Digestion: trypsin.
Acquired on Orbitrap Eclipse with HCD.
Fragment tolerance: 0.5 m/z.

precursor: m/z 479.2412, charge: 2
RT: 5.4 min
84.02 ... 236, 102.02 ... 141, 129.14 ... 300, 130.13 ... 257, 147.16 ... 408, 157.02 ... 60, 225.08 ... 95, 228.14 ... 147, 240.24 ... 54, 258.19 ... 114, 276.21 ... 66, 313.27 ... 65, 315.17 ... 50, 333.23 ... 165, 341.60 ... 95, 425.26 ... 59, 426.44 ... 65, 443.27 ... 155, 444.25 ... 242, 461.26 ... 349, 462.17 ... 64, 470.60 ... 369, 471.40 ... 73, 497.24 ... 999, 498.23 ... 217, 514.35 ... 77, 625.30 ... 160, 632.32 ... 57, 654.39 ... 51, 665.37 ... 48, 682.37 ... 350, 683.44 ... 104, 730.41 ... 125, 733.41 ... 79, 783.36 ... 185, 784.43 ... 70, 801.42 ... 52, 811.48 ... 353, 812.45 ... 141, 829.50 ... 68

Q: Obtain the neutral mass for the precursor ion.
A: Computed: 956.468 Da. Method: (m/z − 1.00728) × 2.

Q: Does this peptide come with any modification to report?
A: None.

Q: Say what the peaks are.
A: 147.16 (y1 +K), 276.21 (y2 +E), 333.23 (y3 +G), 461.26 (y4 +Q), 730.41 (y7 +PGD), 801.42 (y8 +A), 228.14 (b2 +RA), 497.24 (b5 +PGD), 625.30 (b6 +Q), 313.27 (b6^2), 682.37 (b7 +G), 811.48 (b8 +E), 258.19 (y2-H2O), 315.17 (y3-H2O), 443.27 (y4-H2O), 444.25 (y4-NH3), 783.36 (y8-H2O), 665.37 (b7-NH3), 129.14 (a1), 654.39 (a7), 470.60 (p-H2O^2), 462.17 (y4 M+1), 498.23 (b5 M+1), 683.44 (b7 M+1), 812.45 (b8 M+1)

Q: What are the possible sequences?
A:
1. RAPGDQGEK - 99%

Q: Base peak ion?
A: Assignment for m/z 497.24: b5, i.e. the first 5 residues (RAPGD), charge 1+.